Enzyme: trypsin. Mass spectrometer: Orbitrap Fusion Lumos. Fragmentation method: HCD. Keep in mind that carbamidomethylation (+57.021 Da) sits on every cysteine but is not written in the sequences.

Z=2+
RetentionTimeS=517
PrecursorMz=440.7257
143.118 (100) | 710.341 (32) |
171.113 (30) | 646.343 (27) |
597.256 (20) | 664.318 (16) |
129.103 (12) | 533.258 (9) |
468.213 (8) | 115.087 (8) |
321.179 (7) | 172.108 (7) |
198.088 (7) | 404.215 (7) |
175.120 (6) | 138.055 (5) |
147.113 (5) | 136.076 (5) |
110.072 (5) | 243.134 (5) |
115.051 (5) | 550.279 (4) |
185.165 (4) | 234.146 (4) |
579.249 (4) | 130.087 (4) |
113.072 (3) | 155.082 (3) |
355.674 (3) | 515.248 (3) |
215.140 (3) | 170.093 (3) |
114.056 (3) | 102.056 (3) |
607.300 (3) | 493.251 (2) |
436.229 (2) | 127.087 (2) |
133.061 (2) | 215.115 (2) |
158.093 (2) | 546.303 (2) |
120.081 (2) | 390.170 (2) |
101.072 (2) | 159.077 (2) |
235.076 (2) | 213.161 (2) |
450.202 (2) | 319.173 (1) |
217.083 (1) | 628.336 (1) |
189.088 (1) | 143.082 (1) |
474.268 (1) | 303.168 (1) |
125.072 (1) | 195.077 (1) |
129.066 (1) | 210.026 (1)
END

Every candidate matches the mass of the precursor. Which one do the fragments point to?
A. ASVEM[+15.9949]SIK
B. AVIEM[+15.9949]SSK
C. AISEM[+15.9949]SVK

Chosen: B (AVIEM[+15.9949]SSK). Count of matched b and y ions: 2 for A, 8 for B and 1 for C.

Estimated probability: 99%
Fragment annotation:
| m/z | ion |
|---|---|
| 147.113 | y1 |
| 234.146 | y2 |
| 321.179 | y3 |
| 468.213 | y4 |
| 597.256 | y5 |
| 710.341 | y6 |
| 355.674 | y6²⁺ |
| 171.113 | b2 |
| 129.103 | y1-H2O |
| 130.087 | y1-NH3 |
| 303.168 | y3-H2O |
| 404.215 | y4-CH4SO |
| 450.202 | y4-H2O |
| 533.258 | y5-CH4SO |
| 579.249 | y5-H2O |
| 646.343 | y6-CH4SO |
| 143.118 | a2 |
| 185.165 | VI-CO internal |
| 213.161 | VI internal |
| 215.140 | IE-CO internal |
| 235.076 | M[+15.9949]S internal |
| 243.134 | IE internal |
| 390.170 | IEM[+15.9949] internal |
| 102.056 | imm(E) |